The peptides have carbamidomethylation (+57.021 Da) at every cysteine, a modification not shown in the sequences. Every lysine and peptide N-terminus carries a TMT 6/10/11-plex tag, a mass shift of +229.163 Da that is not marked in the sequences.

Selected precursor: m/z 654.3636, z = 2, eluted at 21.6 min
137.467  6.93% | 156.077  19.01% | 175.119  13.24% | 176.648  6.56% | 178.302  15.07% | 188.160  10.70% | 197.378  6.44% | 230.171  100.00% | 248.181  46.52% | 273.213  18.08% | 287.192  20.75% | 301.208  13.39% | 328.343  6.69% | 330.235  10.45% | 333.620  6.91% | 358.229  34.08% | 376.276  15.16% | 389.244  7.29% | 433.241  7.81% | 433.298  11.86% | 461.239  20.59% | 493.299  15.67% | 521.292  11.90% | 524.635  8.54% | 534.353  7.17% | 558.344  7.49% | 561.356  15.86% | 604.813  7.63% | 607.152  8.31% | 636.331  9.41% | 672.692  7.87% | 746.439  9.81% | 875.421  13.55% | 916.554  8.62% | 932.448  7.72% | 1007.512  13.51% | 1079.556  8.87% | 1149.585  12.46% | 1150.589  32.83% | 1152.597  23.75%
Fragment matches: {"intact tag": 230.171, "b(2)+": 461.239, "a(1)+": 273.213, "y(3)+": 561.356, "y(1)+": 376.276, "b(6)+": 875.421, "y(7)+": 1007.512, "b(1)+": 301.208, "y(2)+": 433.298, "y(5)+": 746.439, "a(2)+": 433.241, "b(7)+": 932.448}
Match: ACTGQQGK
Reliability: 99%
Formula: C48[13C]8H96N14[15N]2O17S; Explained intensity: 39%; Backbone bonds with an ion: 6 of 7; Species: Mus musculus; Measured neutral mass: 1306.713 Da; Residues whose order the peaks leave open: G4-Q5

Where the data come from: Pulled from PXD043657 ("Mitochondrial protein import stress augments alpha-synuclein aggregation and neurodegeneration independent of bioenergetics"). Material from Mus musculus was analysed. The sample: material: spinal cord, Triton X-100 insoluble fraction; extract: 0.5% Triton X-100 insoluble fraction. Digestion: trypsin. Instrument = Orbitrap Fusion Lumos.